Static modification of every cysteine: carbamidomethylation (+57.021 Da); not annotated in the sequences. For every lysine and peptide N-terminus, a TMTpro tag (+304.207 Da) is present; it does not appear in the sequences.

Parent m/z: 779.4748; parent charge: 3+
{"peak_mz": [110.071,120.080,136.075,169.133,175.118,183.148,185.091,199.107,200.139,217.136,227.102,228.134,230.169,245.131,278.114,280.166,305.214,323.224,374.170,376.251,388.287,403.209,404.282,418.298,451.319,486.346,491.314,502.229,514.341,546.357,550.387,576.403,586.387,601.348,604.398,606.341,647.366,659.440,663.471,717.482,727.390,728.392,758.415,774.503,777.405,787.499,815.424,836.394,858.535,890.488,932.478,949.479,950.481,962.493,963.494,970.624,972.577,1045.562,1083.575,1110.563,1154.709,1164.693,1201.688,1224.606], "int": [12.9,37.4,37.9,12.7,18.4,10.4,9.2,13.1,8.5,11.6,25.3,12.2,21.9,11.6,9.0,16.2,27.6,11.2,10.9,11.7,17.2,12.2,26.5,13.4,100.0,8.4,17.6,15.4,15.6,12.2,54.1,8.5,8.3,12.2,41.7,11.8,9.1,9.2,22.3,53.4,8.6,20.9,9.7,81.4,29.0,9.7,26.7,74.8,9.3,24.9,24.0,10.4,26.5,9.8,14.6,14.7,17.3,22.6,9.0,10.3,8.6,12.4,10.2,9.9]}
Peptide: VSLLGPVTTPEFQLVK, probability 0.99
Modified residues: only the fixed ones
Formula: C97[13C]14H184N20[15N]4O29
Matched intensity: 42%
Backbone bonds with an ion: 10 of 15
Source protein: Rac GTPase-activating protein 1 (Racgap1, Q9WVM1)
Measured neutral mass: 2335.403 Da
Order not fixed by the main ion series: P6-V7, P10-Q13
What each peak is: 451.319 y1; 774.503 b5; 550.387 y2; 717.482 b4; 604.398 b3; 120.080 imm F; 305.214 whole tag; 404.282 b1; 663.471 y3; 491.314 b2; 502.229 int(PEFQ); 970.624 b7; 1164.693 y7; 374.170 int(PEF); 1154.709 b9-H2O; 576.403 a3; 586.387 b3-H2O

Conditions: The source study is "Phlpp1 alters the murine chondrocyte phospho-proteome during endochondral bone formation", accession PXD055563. Sample organism: Mus musculus. Cell lysis in SDS/TEAB, S-trap trypsin digestion, TMTpro labelling, basic pH fractionation into 12 concatenated fractions; part analysed as total proteome, rest Fe-NTA phosphopeptide enriched; nanoLC C18 120 min gradient, Orbitrap Eclipse DDA. Conditions of this sample: material: chondrocytes; extract: total protein (unenriched); fraction: 09. Digestion of the proteins employed trypsin.